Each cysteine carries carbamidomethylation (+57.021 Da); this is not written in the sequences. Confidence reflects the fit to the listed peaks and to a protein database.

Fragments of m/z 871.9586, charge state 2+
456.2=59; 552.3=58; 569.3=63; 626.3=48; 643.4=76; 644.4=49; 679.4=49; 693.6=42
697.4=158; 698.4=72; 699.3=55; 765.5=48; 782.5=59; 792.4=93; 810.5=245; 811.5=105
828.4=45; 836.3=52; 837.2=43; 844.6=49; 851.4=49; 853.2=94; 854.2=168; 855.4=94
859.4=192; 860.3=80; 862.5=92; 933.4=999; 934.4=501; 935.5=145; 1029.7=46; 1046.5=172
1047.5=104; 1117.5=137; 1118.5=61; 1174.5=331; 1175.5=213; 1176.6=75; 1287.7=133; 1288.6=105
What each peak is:
mz,ion
933.4,y7
934.4,y7 M+1
1174.5,y10
810.5,b9
1175.5,y10 M+1
1046.5,y8
697.4,b8
1117.5,y9
1287.7,y11
1288.6,y11 M+1
811.5,b9 M+1
1047.5,y8 M+1
792.4,b9-18
698.4,b8 M+1
569.3,b6
1118.5,y9 M+1
782.5,a9
456.2,b5
552.3,y4
699.3,y5
836.3,y6
679.4,b8-18
626.3,b7
Sequence: LGADVIGAIPHFEFTR
Probability: 99%
Chemical formula: C81H123N21O22 | Calculated mass: 1741.9152 Da | Precursor mass error: -7.2 ppm | Explained intensity: 74% | Backbone bonds with an ion: 8 of 15 | Order taken from the database: L1-V5, E13-R16

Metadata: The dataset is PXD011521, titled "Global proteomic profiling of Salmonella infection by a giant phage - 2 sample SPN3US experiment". The study profiles the proteome of Salmonella enterica serovar Typhimurium cells infected with the giant phage SPN3US. It compares them with an uninfected culture at 20 minutes post infection. Each sample's gel lane was cut into six slices that were analysed separately. The protease here was trypsin. The spectra were recorded on LTQ Orbitrap Velos. MS2 resolution: low (0.5 m/z tolerance).